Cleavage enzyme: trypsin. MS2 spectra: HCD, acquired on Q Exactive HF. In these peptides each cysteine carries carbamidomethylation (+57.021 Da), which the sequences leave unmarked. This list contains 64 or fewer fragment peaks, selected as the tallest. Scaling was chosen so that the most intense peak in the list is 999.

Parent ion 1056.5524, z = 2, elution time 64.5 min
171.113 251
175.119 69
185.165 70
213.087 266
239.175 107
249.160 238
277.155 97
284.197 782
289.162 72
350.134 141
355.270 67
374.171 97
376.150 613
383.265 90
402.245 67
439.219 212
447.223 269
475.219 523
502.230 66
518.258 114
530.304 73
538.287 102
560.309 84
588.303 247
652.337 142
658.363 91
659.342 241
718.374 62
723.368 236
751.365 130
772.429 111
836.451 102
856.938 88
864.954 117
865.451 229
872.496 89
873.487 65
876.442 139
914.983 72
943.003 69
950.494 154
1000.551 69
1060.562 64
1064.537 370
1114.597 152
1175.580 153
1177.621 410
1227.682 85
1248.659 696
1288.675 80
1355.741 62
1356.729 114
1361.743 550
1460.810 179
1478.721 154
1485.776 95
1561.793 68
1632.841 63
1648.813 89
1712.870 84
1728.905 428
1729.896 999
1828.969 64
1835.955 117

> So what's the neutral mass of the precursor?
A neutral mass of 2111.090 Da follows from (m/z − 1.00728) × 2.

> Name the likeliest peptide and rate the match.
LYPDYVIALNNLANVYEK - very high

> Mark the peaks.
249.160 (a2); 277.155 (b2); 284.197 (VIA internal); 376.150 (YPD internal); 439.219 (y3); 475.219 (PDYV internal); 538.287 (y4); 588.303 (PDYVI internal); 652.337 (y5); 659.342 (PDYVIA internal); 723.368 (y6); 751.365 (b6); 836.451 (y7); 950.494 (y8); 1064.537 (y9); 1177.621 (y10); 1248.659 (y11); 1361.743 (y12); 1460.810 (y13); 1835.955 (y16)